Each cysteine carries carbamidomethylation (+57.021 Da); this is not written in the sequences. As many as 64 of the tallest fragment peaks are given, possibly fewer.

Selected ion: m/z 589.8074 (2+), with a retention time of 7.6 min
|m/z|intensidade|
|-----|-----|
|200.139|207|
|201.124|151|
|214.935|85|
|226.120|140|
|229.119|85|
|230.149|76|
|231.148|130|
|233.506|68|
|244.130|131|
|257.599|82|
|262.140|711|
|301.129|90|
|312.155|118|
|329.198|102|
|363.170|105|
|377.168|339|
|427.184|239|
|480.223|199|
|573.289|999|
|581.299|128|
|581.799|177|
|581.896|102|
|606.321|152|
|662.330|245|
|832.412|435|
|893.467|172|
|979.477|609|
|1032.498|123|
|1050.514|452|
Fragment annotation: 262.140 (y2 +DK); 377.168 (y3 +D); 573.289 (y5 +PV); 832.412 (y8 +GTT); 979.477 (y9 +F); 1050.514 (y10 +A); 200.139 (b2 +KA); 606.321 (b6); 1032.498 (b10); 244.130 (y2-H2O); 329.198 (b3-H2O); 581.299 (p-NH3++); 312.155 (int(PVD)); 427.184 (int(PVDD)); 581.799 (p-NH3++ isotope)
Peptide candidates:
* KAFGTTPVDDK | confident, 99%
Molecular formula: C52H83N13O18
Monoisotopic mass: 1177.5979 Da
Share of listed intensity explained: 74%
Stretches of unproven order: G4-T6, P7-V8

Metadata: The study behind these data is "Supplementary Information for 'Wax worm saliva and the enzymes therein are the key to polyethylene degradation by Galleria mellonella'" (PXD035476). Sampled organism(s): Galleria mellonella. Recorded for this sample: material: saliva; time: larva; medium: beeswax. The proteins underwent trypsin digestion. For these measurements the instrument was Q Exactive HF.